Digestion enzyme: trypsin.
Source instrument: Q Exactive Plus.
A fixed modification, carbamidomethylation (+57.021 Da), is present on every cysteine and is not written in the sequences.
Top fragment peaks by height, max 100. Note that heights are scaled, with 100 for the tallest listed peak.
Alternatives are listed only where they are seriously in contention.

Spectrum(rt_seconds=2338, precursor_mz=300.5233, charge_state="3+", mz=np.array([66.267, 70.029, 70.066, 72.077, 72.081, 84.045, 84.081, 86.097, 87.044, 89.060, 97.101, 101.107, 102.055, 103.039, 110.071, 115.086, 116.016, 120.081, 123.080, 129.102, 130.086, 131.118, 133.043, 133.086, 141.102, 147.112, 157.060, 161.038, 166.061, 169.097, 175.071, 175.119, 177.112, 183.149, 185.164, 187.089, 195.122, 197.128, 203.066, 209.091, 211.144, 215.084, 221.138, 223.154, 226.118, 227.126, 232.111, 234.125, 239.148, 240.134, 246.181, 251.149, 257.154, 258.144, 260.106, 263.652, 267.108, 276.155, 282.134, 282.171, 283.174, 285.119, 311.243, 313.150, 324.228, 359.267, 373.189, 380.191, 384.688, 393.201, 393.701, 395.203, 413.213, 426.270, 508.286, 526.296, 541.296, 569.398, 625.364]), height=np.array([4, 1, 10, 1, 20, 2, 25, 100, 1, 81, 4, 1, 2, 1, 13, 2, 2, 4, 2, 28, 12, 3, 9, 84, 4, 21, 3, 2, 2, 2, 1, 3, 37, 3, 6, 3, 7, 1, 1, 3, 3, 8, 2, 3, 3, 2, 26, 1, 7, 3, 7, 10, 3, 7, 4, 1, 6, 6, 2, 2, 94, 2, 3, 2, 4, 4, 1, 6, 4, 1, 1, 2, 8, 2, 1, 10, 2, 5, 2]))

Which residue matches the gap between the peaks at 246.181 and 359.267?
The residue matching the gap of 113.086 is leucine or isoleucine (L/I), residue mass 113.084.

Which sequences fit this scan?
SDKPLLVK (0.98)

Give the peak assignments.
imm(P) (70.066), imm(V) (72.081), imm(K-NH3) (84.081), imm(L/I) (86.097), imm(K) (101.107), y1-H2O (129.102), y1-NH3 (130.086), y1 (147.112), a2 (175.071), b2 (203.066), y2 (246.181), b3-H2O (313.150), internal PLL (324.228), y3 (359.267), b5 (541.296), y5 (569.398)
Looks chimeric with: LCVLHEK (3+), giving y2 (276.155), b3 (373.189), y3 (413.213), y4 (526.296), y5 (625.364)